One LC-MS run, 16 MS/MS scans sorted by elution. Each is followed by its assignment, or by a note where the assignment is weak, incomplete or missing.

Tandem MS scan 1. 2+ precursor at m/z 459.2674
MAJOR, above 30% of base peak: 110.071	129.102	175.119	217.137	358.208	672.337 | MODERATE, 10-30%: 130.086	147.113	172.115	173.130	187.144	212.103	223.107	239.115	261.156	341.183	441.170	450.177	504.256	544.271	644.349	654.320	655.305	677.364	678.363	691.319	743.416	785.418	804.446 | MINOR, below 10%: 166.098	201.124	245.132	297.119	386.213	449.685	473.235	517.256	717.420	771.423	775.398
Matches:
#1 LSEAELKK (0.70)
#2 something else (0.30)
Ions assigned: 129.102 -> y1-H2O+; 130.086 -> y1-NH3+; 147.113 -> y1+; 173.130 -> a2+; 201.124 -> b2+; 386.213 -> b7++; 717.420 -> y6+; 771.423 -> b7+; 804.446 -> y7+

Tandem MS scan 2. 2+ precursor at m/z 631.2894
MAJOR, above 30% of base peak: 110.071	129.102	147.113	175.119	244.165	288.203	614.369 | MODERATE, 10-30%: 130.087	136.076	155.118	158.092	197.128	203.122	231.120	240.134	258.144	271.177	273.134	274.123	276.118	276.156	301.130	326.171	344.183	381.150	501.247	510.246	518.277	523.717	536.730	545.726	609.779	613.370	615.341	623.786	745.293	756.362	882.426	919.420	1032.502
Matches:
#1 DQHSFELEEK (0.90)
Protein match: Atlastin GTPase 3 (ATL3, A0AAA9TZB6) | Residues: 116-125
Ions assigned: 110.071 -> imm(H); 129.102 -> y1-H2O+; 130.087 -> y1-NH3+; 147.113 -> y1+; 258.144 -> y2-H2O+; 276.156 -> y2+; 381.150 -> b3+; 501.247 -> y4-NH3+; 518.277 -> y4+

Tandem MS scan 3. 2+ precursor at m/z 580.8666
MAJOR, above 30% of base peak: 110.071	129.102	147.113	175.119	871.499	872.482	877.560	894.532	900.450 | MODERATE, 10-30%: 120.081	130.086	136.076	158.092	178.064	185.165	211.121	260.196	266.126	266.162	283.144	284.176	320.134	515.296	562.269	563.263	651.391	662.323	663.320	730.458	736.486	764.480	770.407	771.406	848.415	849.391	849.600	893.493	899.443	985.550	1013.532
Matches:
#1 ARPVINILHK (0.90)
Protein match: Integrin alpha-3 (ITGA3, F1MMS9) | Residues: 461-470
Ions assigned: 110.071 -> imm(H); 129.102 -> y1-H2O+; 130.086 -> y1-NH3+; 147.113 -> y1+; 211.121 -> b2-NH3+; 266.162 -> y2-H2O+; 284.176 -> y2+; 651.391 -> b6+; 736.486 -> a7+; 764.480 -> b7+; 877.560 -> b8+

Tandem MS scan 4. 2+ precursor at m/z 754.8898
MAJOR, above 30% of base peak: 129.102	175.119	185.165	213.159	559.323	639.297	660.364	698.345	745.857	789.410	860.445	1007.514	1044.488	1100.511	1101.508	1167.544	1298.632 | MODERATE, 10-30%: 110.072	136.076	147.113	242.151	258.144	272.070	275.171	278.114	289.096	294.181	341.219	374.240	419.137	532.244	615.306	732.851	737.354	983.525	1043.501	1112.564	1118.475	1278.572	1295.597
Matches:
#1 IPGEETDTIQHLR (0.90)
Protein match: Carnitine O-palmitoyltransferase 1, muscle isoform (CPT1A, A0A3Q1M507) | Residues: 317-329
Ions assigned: 110.072 -> imm(H); 175.119 -> y1+; 698.345 -> y12++; 983.525 -> y8+; 1112.564 -> y9+; 1298.632 -> y11+

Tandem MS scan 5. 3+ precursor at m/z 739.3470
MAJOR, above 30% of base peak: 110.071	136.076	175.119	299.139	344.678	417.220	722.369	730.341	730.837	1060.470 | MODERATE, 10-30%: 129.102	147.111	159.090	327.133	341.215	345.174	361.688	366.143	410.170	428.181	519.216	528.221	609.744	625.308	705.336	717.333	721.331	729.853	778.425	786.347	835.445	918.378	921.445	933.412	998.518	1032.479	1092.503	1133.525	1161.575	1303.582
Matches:
#1 EASFHC(+57.02)SVHYYLPAGQHGR (0.90)
Protein match: Basal cell adhesion molecule (BCAM, Q9MZ08) | Residues: 232-250
Ions assigned: 110.071 -> imm(H); 136.076 -> imm(Y); 175.119 -> y1+; 361.688 -> y7++; 519.216 -> b9-H2O++; 528.221 -> b9++; 609.744 -> b10++; 625.308 -> y6+; 705.336 -> y7-NH3+; 722.369 -> y7+; 835.445 -> y8+; 918.378 -> b8+; 998.518 -> y9+; 1161.575 -> y10+

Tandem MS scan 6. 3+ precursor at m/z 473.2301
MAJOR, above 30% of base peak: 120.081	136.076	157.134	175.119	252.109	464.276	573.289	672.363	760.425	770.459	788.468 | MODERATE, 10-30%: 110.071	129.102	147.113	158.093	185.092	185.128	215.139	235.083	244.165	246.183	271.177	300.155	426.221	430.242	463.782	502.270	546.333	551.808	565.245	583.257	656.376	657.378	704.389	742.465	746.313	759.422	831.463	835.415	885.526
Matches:
#1 NHPSFYVFNHR (0.99)
Ions assigned: 110.071 -> imm(H); 120.081 -> imm(F); 136.076 -> imm(Y); 158.093 -> y1-NH3+; 175.119 -> y1+; 185.092 -> PS internal; 235.083 -> b2-NH3+; 252.109 -> b2+; 426.221 -> y3+; 565.245 -> b5-H2O+; 573.289 -> y4+; 583.257 -> b5+; 672.363 -> y5+; 746.313 -> b6+; 835.415 -> y6+

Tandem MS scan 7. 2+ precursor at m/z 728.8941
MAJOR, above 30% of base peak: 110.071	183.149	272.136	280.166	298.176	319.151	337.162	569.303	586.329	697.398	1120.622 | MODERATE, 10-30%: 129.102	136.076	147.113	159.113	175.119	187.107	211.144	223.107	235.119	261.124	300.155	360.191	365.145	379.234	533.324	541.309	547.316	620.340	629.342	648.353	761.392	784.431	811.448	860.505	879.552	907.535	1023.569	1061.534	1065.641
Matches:
#1 AQHPYVLTADTLK (0.99)
Protein match: Collagen alpha-3(VI) chain (COL6A3, E1BB91) | Residues: 1918-1930
Ions assigned: 110.071 -> imm(H); 129.102 -> y1-H2O+; 136.076 -> imm(Y); 147.113 -> y1+; 319.151 -> b3-H2O+; 337.162 -> b3+; 360.191 -> PYV internal; 620.340 -> y11-H2O++; 629.342 -> y11++; 648.353 -> y6+; 860.505 -> y8+; 1023.569 -> y9+; 1120.622 -> y10+

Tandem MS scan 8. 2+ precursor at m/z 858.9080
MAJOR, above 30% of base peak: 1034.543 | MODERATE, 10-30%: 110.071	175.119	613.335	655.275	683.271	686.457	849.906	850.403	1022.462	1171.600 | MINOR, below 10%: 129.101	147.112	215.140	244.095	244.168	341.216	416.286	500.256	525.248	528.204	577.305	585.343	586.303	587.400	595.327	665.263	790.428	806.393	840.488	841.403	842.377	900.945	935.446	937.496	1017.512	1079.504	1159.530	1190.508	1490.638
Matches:
#1 SGEGSQHPFGTMNIVR (0.90)
Protein match: Protein Hikeshi (HIKESHI, Q56JY0) | Residues: 89-104
Ions assigned: 110.071 -> imm(H); 175.119 -> y1+; 528.204 -> b6-H2O+; 577.305 -> y10-H2O++; 586.303 -> y10++; 655.275 -> a7+; 665.263 -> b7-H2O+; 683.271 -> b7+; 790.428 -> y7+; 806.393 -> y15-H2O++; 849.906 -> parent-H2O++; 850.403 -> parent-NH3++; 937.496 -> y8+; 1017.512 -> y9-NH3+; 1034.543 -> y9+; 1171.600 -> y10+

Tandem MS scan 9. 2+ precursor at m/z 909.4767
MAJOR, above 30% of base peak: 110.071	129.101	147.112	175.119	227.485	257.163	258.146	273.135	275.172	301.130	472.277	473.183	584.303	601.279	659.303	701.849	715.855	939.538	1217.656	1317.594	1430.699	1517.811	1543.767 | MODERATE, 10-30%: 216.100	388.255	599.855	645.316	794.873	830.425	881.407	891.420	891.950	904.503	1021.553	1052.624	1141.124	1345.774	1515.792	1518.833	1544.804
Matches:
#1 HYGDKPVGMGGAFIIQK (0.99)
Ions assigned: 110.071 -> imm(H); 129.101 -> y1-H2O+; 147.112 -> y1+; 257.163 -> y2-H2O+; 258.146 -> y2-NH3+; 273.135 -> a2+; 275.172 -> y2+; 301.130 -> b2+; 388.255 -> y3+; 473.183 -> b4+; 601.279 -> b5+; 659.303 -> b13++; 715.855 -> b14++; 1021.553 -> y10+; 1217.656 -> y12+; 1317.594 -> b13+; 1345.774 -> y13+; 1430.699 -> b14+; 1517.811 -> y15+; 1543.767 -> b15+

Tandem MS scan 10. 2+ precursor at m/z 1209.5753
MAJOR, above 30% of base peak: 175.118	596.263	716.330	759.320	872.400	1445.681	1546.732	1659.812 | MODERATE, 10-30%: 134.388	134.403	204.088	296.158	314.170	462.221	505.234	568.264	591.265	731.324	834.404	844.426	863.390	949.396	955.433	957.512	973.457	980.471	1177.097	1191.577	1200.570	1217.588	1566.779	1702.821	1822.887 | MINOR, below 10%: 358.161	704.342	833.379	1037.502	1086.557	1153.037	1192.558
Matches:
#1 IC(+57.02)ANHYITPMMELKPNAGSDR (0.99)
Protein match: Ran-specific GTPase-activating protein (RANBP1, Q3T0M7) | Residues: 98-118
Ions assigned: 175.118 -> y1+; 505.234 -> y5+; 568.264 -> a5+; 596.263 -> b5+; 716.330 -> y7+; 731.324 -> b12++; 759.320 -> b6+; 844.426 -> y8+; 872.400 -> b7+; 955.433 -> b8-H2O+; 957.512 -> y9+; 973.457 -> b8+; 980.471 -> y17++; 1037.502 -> y18++; 1086.557 -> y10+; 1153.037 -> y20++; 1200.570 -> parent-H2O++; 1217.588 -> y11+; 1445.681 -> y13+; 1546.732 -> y14+; 1659.812 -> y15+; 1702.821 -> b14+; 1822.887 -> y16+

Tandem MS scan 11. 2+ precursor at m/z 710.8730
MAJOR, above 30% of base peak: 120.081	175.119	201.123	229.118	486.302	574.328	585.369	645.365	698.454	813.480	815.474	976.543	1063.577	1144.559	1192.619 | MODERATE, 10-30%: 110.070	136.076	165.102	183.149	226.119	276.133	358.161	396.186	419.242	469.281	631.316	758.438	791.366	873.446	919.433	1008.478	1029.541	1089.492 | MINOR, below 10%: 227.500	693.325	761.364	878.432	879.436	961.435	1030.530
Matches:
#1 VEESYDLVPTLR (0.99)
Protein match: Serpin domain-containing protein (LOC519132, A0A3Q1ML33) | Residues: 289-300
Ions assigned: 136.076 -> imm(Y); 175.119 -> y1+; 201.123 -> a2+; 229.118 -> b2+; 358.161 -> b3+; 486.302 -> y4+; 585.369 -> y5+; 698.454 -> y6+; 813.480 -> y7+; 976.543 -> y8+; 1063.577 -> y9+; 1192.619 -> y10+
Likely also present: FQDGVLEPDFPR [z=2] - 276.133 -> b2+; 419.242 -> y3+; 631.316 -> y5+; 873.446 -> y7+; 1029.541 -> y9+; 1144.559 -> y10+

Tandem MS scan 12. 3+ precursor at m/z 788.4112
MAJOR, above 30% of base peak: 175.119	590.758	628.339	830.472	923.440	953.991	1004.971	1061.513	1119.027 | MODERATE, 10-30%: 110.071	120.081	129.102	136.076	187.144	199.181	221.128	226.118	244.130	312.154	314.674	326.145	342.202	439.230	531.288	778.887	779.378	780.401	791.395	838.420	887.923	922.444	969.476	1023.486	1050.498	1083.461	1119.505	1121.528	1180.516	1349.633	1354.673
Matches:
#1 GGGLTAPVDIQGC(+57.02)VAHPSSTLLGR (0.60)
#2 something else (0.40)
Ions assigned: 110.071 -> imm(H); 175.119 -> y1+; 439.230 -> b6-H2O+; 830.472 -> y8+; 953.991 -> y18++; 1354.673 -> y13+

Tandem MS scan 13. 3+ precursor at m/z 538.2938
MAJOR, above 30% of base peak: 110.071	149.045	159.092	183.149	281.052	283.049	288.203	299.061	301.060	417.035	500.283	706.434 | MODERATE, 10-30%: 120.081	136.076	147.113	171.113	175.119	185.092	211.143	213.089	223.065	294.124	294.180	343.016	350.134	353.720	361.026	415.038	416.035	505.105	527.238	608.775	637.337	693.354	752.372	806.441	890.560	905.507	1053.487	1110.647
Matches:
#1 EKNKHGLFWANIR (0.90)
Protein match: Toll-like receptor (TLR6, F1MV95) | Residues: 766-778
Ions assigned: 110.071 -> imm(H); 120.081 -> imm(F); 159.092 -> imm(W); 175.119 -> y1+; 288.203 -> y2+; 500.283 -> b4+; 637.337 -> b5+

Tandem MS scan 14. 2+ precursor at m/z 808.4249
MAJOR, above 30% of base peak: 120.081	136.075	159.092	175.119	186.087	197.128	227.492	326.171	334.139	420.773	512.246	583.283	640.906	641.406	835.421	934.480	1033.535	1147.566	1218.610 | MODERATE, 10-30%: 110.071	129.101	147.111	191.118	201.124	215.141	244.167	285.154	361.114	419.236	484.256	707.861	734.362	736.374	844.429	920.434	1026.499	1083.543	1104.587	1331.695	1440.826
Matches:
#1 ANVIANINNC(+57.02)LPFR (0.99)
Ions assigned: 120.081 -> imm(F); 175.119 -> y1+; 186.087 -> b2+; 285.154 -> b3+; 419.236 -> y3+; 920.434 -> y7+; 1033.535 -> y8+; 1147.566 -> y9+; 1218.610 -> y10+; 1331.695 -> y11+

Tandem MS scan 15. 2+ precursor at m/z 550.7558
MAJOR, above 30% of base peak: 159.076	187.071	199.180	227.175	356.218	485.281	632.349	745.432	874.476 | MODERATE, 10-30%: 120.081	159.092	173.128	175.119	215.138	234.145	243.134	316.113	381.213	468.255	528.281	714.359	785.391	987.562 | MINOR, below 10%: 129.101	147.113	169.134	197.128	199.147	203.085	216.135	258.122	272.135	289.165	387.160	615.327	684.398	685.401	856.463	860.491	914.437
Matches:
#1 DAEAWFFSK (0.99)
Protein match: KRT15 protein (KRT15, Q17QL7) | Residues: 290-298
Ions assigned: 120.081 -> imm(F); 129.101 -> y1-H2O+; 147.113 -> y1+; 159.076 -> a2+; 159.092 -> imm(W); 187.071 -> b2+; 216.135 -> y2-H2O+; 234.145 -> y2+; 316.113 -> b3+; 381.213 -> y3+; 528.281 -> y4+; 714.359 -> y5+; 785.391 -> y6+; 914.437 -> y7+
Likely also present: LLELFPVNR [z=2] - 175.119 -> y1+; 227.175 -> b2+; 356.218 -> b3+; 485.281 -> y4+; 632.349 -> y5+; 745.432 -> y6+; 874.476 -> y7+; 987.562 -> y8+

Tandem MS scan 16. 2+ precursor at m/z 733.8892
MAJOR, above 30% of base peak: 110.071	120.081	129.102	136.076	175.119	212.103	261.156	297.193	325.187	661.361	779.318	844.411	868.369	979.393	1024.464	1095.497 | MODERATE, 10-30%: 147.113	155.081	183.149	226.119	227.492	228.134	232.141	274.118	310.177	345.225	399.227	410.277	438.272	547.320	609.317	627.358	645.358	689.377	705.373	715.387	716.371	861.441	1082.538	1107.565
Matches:
#1 DWGGLHTILGGVNK (0.60)
#2 something else (0.40)
Ions assigned: 110.071 -> imm(H); 129.102 -> y1-H2O+; 147.113 -> y1+; 261.156 -> y2+; 274.118 -> a2+; 1107.565 -> b11+

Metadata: Biological source: Bos taurus. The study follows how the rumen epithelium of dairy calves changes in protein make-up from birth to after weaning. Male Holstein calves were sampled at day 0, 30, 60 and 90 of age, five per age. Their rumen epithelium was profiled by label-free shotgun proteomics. Enzymatic digestion was performed using trypsin. MS2 spectra: HCD, acquired on Q Exactive HF.